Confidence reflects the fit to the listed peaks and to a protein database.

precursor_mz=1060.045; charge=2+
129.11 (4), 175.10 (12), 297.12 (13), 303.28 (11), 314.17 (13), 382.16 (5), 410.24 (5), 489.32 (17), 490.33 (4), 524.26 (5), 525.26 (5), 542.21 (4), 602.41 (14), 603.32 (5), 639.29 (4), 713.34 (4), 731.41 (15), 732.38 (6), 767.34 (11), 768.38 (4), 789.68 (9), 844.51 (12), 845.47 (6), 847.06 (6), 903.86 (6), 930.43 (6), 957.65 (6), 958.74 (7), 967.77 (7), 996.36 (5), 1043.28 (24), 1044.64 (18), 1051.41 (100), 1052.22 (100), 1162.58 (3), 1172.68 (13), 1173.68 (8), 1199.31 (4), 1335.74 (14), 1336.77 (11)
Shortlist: {"QGQIDNQYQSLLELGEKR": "99%"}
Chemical formula: C90H147N27O32; Bonds covered: 14 of 17; Protein match: Isoform 2 of Spectrin alpha chain, non-erythrocytic 1 (Sptan1, P16546-2); Residues: 1046-1063; Taxon: Mus musculus; Measured neutral mass: 2118.075 Da; Stretches of unproven order: Q1-G2, N6-Q7, G15-E16
Peak annotations: 175.10 = y1, 297.12 = b3-NH3, 303.28 = y2, 314.17 = b3, 410.24 = b4-NH3, 489.32 = y4, 490.33 = y4 M+1, 524.26 = b5-H2O, 525.26 = b5-NH3, 542.21 = b5, 602.41 = y5, 603.32 = y5 M+1, 639.29 = b6-NH3, 713.34 = y6-H2O, 731.41 = y6, 767.34 = b7-NH3, 768.38 = b7-NH3 M+1, 789.68 = y13(2+), 844.51 = y7, 845.47 = y7 M+1, 847.06 = y14(2+), 930.43 = b8-NH3, 957.65 = y8, 967.77 = y16(2+), 1044.64 = y9, 1051.41 = precursor-H2O(2+), 1162.58 = b10, 1172.68 = y10, 1173.68 = y10 M+1, 1335.74 = y11, 1336.77 = y11 M+1

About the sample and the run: Derived from Mus musculus. Sample details: strain: TX1072 female embryonic stem cell line or derived clone; material: embryonic stem cell nuclear extract; extract: anti-FLAG immunoprecipitation, on-bead digest. The digestion used trypsin. Peptides were fragmented with HCD and the spectra were recorded on Orbitrap Fusion. Fragment masses are of low resolution, good to about 0.5 m/z.